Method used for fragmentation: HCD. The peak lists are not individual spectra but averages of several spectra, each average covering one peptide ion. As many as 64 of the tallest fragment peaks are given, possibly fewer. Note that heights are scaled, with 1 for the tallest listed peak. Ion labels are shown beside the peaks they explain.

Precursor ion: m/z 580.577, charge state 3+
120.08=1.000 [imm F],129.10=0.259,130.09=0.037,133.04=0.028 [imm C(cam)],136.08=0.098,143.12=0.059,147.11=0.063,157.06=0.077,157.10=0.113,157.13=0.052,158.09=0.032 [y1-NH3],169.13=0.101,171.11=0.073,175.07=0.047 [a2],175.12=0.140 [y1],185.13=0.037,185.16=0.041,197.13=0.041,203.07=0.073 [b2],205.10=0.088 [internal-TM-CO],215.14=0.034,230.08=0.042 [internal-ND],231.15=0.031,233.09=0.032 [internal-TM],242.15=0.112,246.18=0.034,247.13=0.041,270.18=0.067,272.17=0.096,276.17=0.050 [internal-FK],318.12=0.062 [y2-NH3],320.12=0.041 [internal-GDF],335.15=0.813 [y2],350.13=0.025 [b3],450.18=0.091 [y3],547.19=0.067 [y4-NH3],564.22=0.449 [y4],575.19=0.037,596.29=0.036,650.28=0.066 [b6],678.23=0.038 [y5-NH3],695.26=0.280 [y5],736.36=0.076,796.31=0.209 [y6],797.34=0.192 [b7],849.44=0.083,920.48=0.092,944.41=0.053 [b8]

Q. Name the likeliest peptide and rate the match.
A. {"SDFKGDFFTMNDC(+57.02)R": 0.99}

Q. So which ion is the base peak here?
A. The ion observed at m/z 120.08 is imm F. It represents the immonium ion of phenylalanine.

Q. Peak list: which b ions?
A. b2, b3, b6, b7 and b8.

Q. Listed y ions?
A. y1, y2, y3, y4, y5 and y6.

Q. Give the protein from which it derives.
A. Pyrimidine monooxygenase RutA (rutA, P75898), residues 179 to 192.